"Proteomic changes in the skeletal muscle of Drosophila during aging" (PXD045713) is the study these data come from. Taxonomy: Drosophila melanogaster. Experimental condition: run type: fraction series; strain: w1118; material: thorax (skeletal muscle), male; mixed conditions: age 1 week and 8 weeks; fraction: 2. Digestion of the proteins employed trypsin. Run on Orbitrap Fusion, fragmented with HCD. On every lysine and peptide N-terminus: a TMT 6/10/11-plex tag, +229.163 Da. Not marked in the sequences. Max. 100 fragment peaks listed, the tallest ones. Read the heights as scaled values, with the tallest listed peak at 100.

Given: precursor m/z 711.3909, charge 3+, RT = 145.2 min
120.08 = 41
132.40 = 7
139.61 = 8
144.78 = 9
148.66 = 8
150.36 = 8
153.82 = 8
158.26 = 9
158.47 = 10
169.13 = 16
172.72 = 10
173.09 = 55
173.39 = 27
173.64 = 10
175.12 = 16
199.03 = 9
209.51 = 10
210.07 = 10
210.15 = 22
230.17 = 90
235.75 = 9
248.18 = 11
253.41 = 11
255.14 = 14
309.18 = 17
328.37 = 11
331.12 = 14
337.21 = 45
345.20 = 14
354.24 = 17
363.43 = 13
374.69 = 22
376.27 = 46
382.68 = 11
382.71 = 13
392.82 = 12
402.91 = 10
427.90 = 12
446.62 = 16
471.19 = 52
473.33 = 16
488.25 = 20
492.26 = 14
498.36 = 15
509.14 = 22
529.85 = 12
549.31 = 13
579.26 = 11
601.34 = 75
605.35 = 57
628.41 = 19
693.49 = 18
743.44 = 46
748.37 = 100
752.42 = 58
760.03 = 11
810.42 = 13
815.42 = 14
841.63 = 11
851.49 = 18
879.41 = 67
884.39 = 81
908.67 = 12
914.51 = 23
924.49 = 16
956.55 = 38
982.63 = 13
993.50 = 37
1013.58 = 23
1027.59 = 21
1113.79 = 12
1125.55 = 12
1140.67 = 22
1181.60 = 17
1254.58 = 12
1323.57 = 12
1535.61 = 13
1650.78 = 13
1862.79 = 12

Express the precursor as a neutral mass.
By the relation M = (m/z − 1.00728) × 3, M is 2131.151 Da.

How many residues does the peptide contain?
16 residues long.

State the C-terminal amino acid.
Arginine (R)

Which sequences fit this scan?
EEIM[Oxidation]MILANVDNILIR (high, 99%)

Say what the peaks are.
* 175.12 = y_1
* 230.17 = cleaved tag
* 488.25 = b_2
* 601.34 = b_3
* 628.41 = y_5
* 743.44 = y_6
* 748.37 = b_4
* 815.42 = b_5-CH4SO
* 879.41 = b_5
* 956.55 = y_8
* 1027.59 = y_9
* 1140.67 = y_10